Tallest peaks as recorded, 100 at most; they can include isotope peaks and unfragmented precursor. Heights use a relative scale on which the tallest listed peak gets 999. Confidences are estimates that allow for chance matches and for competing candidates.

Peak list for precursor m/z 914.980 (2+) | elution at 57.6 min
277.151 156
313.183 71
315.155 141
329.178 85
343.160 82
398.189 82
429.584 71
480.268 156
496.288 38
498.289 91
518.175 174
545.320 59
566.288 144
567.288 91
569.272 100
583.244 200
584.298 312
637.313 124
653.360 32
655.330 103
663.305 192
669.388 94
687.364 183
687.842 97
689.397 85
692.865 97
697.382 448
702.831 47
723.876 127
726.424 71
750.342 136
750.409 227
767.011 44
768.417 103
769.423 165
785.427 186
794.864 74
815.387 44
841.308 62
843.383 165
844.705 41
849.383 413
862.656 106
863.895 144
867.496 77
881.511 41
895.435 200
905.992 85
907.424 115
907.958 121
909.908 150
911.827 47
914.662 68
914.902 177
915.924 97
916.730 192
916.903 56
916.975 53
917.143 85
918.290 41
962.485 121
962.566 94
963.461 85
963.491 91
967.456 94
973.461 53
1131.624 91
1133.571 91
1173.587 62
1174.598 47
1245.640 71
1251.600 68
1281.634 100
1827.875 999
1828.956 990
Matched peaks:
* 849.38 = y(7)
* 962.49 = y(8) +I
* 1245.64 = y(11) +IAV
* 687.36 = y(12) 2+ +Q
* 584.30 = b(6)
* 697.38 = b(7) +I
* 768.42 = b(8) +A
* 867.50 = b(9) +V
* 566.29 = b(6)-H2O
* 750.41 = b(8)-H2O
* 962.57 = b(10)-H2O
* 669.39 = a(7)
* 905.99 = precursor-H2O 2+
* 1828.96 = precursor
* 313.18 = internal-AQI
* 567.29 = b(6)-H2O isotope
* 963.49 = y(8) isotope
Best hit: EALAAQIAVIGENM[+15.9949]NIR (confidence 0.90)
PTMs: oxidation on M14; Bonds covered: 6 of 16; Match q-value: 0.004

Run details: The protease here was trypsin.